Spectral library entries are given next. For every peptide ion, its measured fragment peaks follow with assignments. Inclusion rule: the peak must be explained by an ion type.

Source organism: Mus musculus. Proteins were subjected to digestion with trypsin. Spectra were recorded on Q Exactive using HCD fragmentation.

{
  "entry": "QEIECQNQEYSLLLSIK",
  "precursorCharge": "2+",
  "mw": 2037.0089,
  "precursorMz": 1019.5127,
  "m_z": [129.102,130.086,136.075,147.112,173.128,199.180,201.122,215.048,215.138,227.174,230.113,232.074,233.059,240.097,241.080,242.185,243.108,243.133,258.107,260.196,296.195,314.206,343.106,347.227,353.181,354.165,361.117,371.192,372.149,427.291,442.301,460.311,482.223,483.208,500.233,535.213,573.395,585.230,586.212,686.477,713.291,773.508,827.331,828.322,845.347,936.574,955.386,956.367,1010.509,1011.006,1047.603,1065.615,1084.434,1085.422,1176.654,1193.677,1290.685,1307.717,1418.754,1435.780,1447.615,1521.760,1538.783,1649.815,1650.796,1667.830,1780.909,1781.906],
  "ab": [208,234,126,530,106,39,103,133,128,51,441,139,91,562,292,40,67,423,999,257,117,94,106,876,263,489,88,459,73,47,56,554,264,200,90,55,431,112,165,180,99,351,51,105,43,400,50,92,129,175,54,347,65,102,85,200,89,292,100,79,96,72,265,47,50,150,62,79],
  "annotation": ["y1-H2O","y1-NH3","imm(Y)","y1","int SL-CO","int LL-CO","int SL","int EC-H2O","int EI-CO","int LL","a2","int CQ","int EC","b2-H2O","b2-NH3","y2-H2O","int QN","int EI","b2","y2","int SLL-H2O","int SLL","int ECQ-H2O","y3","b3-H2O","b3-NH3","int ECQ","b3","int NQE","int SLLL","y4-H2O","y4","b4-H2O","b4-NH3","b4","int NQEY","y5","b5-H2O","b5-NH3","y6","b6-H2O","y7","b7-H2O","b7-NH3","b7","y8","b8-H2O","b8-NH3","precursor-H2O²⁺","precursor-H2O²⁺ isotope","y9-H2O","y9","b9-H2O","b9-NH3","y10-NH3","y10","y11-NH3","y11","y12-NH3","y12","b12-H2O","y13-NH3","y13","y14-H2O","y14-NH3","y14","y15","y15 isotope"]
}
Reliability: 99%

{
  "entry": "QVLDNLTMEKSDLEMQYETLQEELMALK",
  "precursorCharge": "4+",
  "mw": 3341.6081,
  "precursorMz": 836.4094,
  "m_z": [129.101,130.086,136.075,147.112,200.138,210.122,228.133,260.196,331.232,341.215,343.157,376.147,394.158,438.228,462.273,472.245,553.262,570.286,575.353,665.356,666.343,683.367,704.401,767.396,799.874,808.887,815.412,833.446,929.440,929.949,944.471,961.499,1026.499,1027.478,1044.491,1074.574,1175.618,1304.658,1467.755],
  "ab": [251,200,999,357,415,89,239,203,279,69,122,139,102,91,297,112,152,84,113,165,238,79,174,84,74,80,66,336,84,133,310,375,76,73,72,142,336,108,142],
  "annotation": ["y1-H2O","y1-NH3","imm(Y)","y1","a2","b2-H2O","b2","y2","y3","b3","int LDN","int YET-H2O","int YET","b4-H2O","y4","y8-H2O²⁺","b5-NH3","b5","y5","b6-H2O","b6-NH3","b6","y6","b7-NH3","b14-H2O²⁺","b14²⁺","y7-H2O","y7","b16-H2O²⁺","b16-H2O²⁺ isotope","y8-NH3","y8","b9-H2O","b9-NH3","b9","y9","y10","y11","y12"]
}
Reliability: 99%